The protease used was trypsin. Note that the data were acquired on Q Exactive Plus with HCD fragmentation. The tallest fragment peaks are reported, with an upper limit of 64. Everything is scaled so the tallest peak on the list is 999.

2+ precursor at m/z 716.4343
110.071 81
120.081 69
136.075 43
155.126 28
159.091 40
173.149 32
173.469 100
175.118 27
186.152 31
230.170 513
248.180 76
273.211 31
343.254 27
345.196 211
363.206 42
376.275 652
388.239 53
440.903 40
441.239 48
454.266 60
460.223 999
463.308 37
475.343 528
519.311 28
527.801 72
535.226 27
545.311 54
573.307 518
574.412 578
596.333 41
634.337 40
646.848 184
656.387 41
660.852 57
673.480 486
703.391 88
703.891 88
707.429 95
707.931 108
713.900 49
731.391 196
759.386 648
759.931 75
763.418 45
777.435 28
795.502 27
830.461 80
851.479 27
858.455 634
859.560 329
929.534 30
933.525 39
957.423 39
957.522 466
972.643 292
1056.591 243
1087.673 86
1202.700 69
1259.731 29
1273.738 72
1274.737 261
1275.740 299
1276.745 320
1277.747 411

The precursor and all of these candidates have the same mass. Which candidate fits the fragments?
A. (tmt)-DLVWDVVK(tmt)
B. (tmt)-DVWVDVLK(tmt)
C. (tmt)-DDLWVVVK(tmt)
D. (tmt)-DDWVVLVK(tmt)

The answer is (tmt)-DDLWVVVK(tmt), option C. The matched b and y ions number 8 for A, 4 for B, 14 for C and 8 for D.

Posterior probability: 0.99
Annotation: 460.22 is b2, 376.28 is y1, 759.39 is b4, 858.46 is b5, 574.41 is y3, 475.34 is y2, 573.31 is b3, 230.17 is tag ion, 673.48 is y4, 957.52 is b6, 859.56 is y5, 972.64 is y6, 1056.59 is b7, 345.20 is b1, 731.39 is a4, 707.93 is precursor-H2O 2+ isotope, 707.43 is precursor-H2O 2+, 1087.67 is y7, 830.46 is a5, 545.31 is a3, 159.09 is W immonium, 929.53 is a6